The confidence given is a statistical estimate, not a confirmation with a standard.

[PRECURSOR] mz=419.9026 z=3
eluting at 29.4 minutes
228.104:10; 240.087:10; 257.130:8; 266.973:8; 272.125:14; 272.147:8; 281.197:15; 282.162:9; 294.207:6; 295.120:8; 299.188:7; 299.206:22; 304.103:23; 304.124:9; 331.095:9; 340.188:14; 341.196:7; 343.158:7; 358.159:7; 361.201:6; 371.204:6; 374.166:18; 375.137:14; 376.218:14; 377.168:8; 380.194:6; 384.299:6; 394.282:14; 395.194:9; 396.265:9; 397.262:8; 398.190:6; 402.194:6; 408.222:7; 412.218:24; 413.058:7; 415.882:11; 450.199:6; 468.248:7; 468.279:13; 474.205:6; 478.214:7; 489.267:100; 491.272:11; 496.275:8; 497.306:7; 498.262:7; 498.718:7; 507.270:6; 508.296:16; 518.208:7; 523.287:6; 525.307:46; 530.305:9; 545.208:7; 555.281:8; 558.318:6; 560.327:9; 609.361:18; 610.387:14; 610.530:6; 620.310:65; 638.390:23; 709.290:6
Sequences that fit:
1) GKIPELMGDVAK | 90%
Modifications: none | Theoretical neutral mass: 1256.6799 Da | Matched intensity: 40% | Backbone bonds with an ion: 5 of 11 | Protein's organism: Brucella abortus | Precursor neutral mass: 1256.686 Da
Fragment matches:
228.104:10 (unassigned); 240.087:10 (unassigned); 257.130:8 (unassigned); 266.973:8 (unassigned); 272.125:14 (internal GDV); 272.147:8 (unassigned); 281.197:15 (b3-H2O); 282.162:9 (unassigned); 294.207:6 (unassigned); 295.120:8 (unassigned); 299.188:7 (unassigned); 299.206:22 (b3); 304.103:23 (unassigned); 304.124:9 (unassigned); 331.095:9 (unassigned); 340.188:14 (internal IPE); 341.196:7 (unassigned); 343.158:7 (unassigned); 358.159:7 (unassigned); 361.201:6 (unassigned); 371.204:6 (unassigned); 374.166:18 (unassigned); 375.137:14 (unassigned); 376.218:14 (b7-H2O(2+)); 377.168:8 (unassigned); 380.194:6 (unassigned); 384.299:6 (unassigned); 394.282:14 (unassigned); 395.194:9 (unassigned); 396.265:9 (b4); 397.262:8 (unassigned); 398.190:6 (unassigned); 402.194:6 (unassigned); 408.222:7 (unassigned); 412.218:24 (unassigned); 413.058:7 (unassigned); 415.882:11 (unassigned); 450.199:6 (unassigned); 468.248:7 (unassigned); 468.279:13 (unassigned); 474.205:6 (unassigned); 478.214:7 (unassigned); 489.267:100 (y5); 491.272:11 (unassigned); 496.275:8 (unassigned); 497.306:7 (unassigned); 498.262:7 (unassigned); 498.718:7 (unassigned); 507.270:6 (unassigned); 508.296:16 (unassigned); 518.208:7 (unassigned); 523.287:6 (unassigned); 525.307:46 (b5); 530.305:9 (unassigned); 545.208:7 (unassigned); 555.281:8 (unassigned); 558.318:6 (unassigned); 560.327:9 (unassigned); 609.361:18 (unassigned); 610.387:14 (unassigned); 610.530:6 (unassigned); 620.310:65 (y6); 638.390:23 (b6); 709.290:6 (unassigned)

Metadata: This sample is of Brucella abortus origin. Sample conditions: material: cell lysate; extract: Strep-tag affinity pull-down of MpcA (MagStrep XT beads). Proteolysis: trypsin. For these measurements the instrument was timsTOF Pro.